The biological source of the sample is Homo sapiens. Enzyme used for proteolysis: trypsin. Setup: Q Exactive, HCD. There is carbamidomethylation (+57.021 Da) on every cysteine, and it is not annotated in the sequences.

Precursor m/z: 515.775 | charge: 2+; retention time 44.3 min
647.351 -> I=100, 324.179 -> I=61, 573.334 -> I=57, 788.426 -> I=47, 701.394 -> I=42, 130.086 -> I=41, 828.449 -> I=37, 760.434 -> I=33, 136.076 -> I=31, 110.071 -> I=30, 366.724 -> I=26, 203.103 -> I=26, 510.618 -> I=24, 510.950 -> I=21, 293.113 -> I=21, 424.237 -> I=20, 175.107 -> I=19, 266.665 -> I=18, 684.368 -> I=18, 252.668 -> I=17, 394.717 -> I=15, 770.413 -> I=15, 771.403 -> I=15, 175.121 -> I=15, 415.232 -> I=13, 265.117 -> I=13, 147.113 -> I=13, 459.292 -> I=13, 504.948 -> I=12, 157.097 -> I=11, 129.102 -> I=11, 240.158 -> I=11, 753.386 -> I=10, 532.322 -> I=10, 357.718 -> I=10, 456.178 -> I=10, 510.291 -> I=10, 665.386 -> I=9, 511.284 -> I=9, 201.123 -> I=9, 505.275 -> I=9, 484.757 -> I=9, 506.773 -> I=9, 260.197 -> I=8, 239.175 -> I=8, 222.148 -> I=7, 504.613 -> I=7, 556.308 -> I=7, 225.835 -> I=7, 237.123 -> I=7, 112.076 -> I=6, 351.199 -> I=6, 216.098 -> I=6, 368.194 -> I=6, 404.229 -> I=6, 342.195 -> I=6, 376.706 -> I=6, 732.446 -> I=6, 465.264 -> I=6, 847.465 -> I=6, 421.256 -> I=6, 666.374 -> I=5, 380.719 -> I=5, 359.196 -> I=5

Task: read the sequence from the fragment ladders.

Charge 2+ and m/z 515.775 put the neutral mass of the precursor at 1029.535 Da.

y ions, from the C-terminus, starting at water plus a proton (19.018):
y1 147.113: +128.095 = K
y2 260.197: +113.084 = L/I
y? 665.386: +405.189 = an unassigned stretch
y? 828.449: +163.063 = Y
Going from the last y ion to the whole peptide (MH+): 202.09 = a mass that would fit A + M, or T + T

Partial sequence: [202.09]Y[405.189]LK. Each L may be isoleucine.

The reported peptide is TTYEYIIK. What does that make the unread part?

- TT: calculated 202.095, observed 202.09
- EYI: calculated 405.190, observed 405.189
Calculated mass 1029.538 Da; observed 1029.535 Da.

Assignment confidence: probable
Identified fragments:
y1-NH3	130.09
y6	828.45
imm(Y)	136.08
b2	203.10
a2	175.11
y1	147.11
y1-H2O	129.10
y5	665.39
prec-H2O 2+	506.77
y2	260.20